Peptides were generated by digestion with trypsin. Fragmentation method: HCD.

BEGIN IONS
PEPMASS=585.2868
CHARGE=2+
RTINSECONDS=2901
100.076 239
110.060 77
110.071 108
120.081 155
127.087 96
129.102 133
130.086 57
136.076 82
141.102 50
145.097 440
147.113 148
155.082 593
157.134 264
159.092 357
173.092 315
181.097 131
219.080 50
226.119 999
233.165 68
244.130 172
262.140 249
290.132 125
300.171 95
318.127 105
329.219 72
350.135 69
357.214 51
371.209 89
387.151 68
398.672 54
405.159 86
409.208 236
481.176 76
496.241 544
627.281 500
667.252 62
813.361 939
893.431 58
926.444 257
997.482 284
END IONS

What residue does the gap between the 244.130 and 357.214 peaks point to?
For a gap of 113.084, the match is leucine or isoleucine (L/I), with residue mass 113.084.

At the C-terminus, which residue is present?
Lysine, i.e. K.

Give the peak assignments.
120.081 [immonium F], 129.102 [y1-H2O], 130.086 [y1-NH3], 145.097 [a2], 147.113 [y1], 155.082 [b2-H2O], 159.092 [immonium W], 173.092 [b2], 219.080 [internal MS], 226.119 [b3-H2O], 244.130 [b3], 262.140 [y2], 290.132 [internal WM-CO], 300.171 [internal IW], 318.127 [internal WM], 329.219 [a4], 350.135 [internal SFD], 357.214 [b4], 371.209 [internal AIW], 387.151 [internal WMS-H2O], 398.672 [y6-NH3 2+], 405.159 [internal WMS], 409.208 [y3], 481.176 [internal MSFD], 496.241 [y4], 627.281 [y5], 813.361 [y6], 926.444 [y7], 997.482 [y8]

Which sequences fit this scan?
ATAIWMSFDK, firm

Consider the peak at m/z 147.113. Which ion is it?
You are looking at y1 at m/z 147.113, which corresponds to the last residue (K), charge 1+.